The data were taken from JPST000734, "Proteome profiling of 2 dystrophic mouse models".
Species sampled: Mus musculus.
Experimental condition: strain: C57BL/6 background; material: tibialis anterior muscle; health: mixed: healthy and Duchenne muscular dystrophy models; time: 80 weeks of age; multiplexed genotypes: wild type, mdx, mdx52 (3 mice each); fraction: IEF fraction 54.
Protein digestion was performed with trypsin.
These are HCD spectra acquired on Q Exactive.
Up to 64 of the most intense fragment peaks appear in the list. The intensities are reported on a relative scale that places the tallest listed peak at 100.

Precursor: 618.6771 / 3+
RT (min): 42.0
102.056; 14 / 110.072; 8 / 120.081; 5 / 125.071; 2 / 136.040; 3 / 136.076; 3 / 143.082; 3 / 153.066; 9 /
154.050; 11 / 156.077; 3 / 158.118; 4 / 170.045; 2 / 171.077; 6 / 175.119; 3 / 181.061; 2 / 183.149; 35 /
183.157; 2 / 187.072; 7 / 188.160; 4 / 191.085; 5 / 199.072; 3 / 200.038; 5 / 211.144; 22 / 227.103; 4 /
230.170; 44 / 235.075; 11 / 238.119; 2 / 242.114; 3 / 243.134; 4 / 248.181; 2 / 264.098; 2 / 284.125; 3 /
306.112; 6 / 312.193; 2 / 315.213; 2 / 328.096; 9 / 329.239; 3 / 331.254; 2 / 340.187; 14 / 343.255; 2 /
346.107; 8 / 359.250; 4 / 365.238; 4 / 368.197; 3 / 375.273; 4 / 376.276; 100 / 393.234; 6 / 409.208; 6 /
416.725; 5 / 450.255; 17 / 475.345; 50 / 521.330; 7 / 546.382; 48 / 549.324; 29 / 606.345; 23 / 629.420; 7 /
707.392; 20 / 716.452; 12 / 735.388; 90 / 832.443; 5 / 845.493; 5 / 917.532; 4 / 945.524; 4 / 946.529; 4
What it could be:
1) [+229.1629]-YGVGEPLESM[+15.9949]AVK[+229.1629] | 99%
PTMs: a TMT 6/10/11-plex tag on the N-terminus, oxidation on M10 and a TMT 6/10/11-plex tag on K13
Formula: C77[13C]8H138N16[15N]2O25S
Precursor error: +4.5 ppm
Bonds covered: 10 of 12
Organism: Mus musculus
Order taken from the database: E8-M10
Marked peaks: 102.06 -> imm E; 136.08 -> imm Y; 183.15 -> internal PL-CO; 187.07 -> internal GE; 211.14 -> internal PL; 227.10 -> internal EP; 230.17 -> cleaved tag; 235.08 -> internal SM[+15.9949]; 243.13 -> internal LE; 284.13 -> internal GEP; 306.11 -> internal SM[+15.9949]A; 340.19 -> internal EPL; 359.25 -> y1-NH3; 365.24 -> a1; 376.28 -> y1; 393.23 -> b1; 450.26 -> b2; 475.35 -> y2; 521.33 -> a3; 546.38 -> y3; 549.32 -> b3; 606.35 -> b4; 629.42 -> y4-CH4SO; 707.39 -> a5; 716.45 -> y5-CH4SO; 735.39 -> b5; 832.44 -> b6; 845.49 -> y6-CH4SO; 917.53 -> a7; 945.52 -> b7; 946.53 -> b7 isotope